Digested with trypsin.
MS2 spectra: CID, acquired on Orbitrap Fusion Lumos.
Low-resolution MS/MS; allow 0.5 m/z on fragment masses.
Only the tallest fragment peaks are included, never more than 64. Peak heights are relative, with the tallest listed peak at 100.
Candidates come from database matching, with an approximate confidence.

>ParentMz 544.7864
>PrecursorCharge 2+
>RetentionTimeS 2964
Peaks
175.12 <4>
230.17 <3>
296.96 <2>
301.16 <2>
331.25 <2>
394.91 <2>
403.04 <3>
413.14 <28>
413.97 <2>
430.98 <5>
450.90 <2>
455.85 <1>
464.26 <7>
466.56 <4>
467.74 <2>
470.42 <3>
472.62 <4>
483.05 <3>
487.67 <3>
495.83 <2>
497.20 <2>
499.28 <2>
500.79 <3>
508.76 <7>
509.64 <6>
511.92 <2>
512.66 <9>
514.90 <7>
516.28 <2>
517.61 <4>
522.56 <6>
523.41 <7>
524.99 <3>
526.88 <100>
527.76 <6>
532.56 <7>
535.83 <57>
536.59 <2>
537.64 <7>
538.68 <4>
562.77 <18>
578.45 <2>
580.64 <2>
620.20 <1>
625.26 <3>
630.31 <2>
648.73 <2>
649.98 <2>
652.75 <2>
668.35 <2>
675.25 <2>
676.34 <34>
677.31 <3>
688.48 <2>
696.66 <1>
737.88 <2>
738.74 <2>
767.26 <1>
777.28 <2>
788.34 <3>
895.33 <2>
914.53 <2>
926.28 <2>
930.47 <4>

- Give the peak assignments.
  {"y1 +R": 175.12, "y3 +TH": 413.14, "y5 +PD": 625.26, "y6 +Y": 788.34, "b1 +[+229.1629]-A": 301.16, "b2 +Y": 464.26, "b4 +PD": 676.34, "b6 +TH": 914.53, "prec-H2O++": 535.83, "y3 iso1": 413.97, "b4 iso1": 677.31}

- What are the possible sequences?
  [+229.1629]-AYPDTHR
ID confidence: 0.98

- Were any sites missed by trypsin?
  There are none.

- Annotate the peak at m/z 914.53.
  The ion b6 accounts for m/z 914.53: the first 6 residues (AYPDTH), charge 1+.

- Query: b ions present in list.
  b1, b2, b4 and b6.

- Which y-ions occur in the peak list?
  y1, y3, y5 and y6.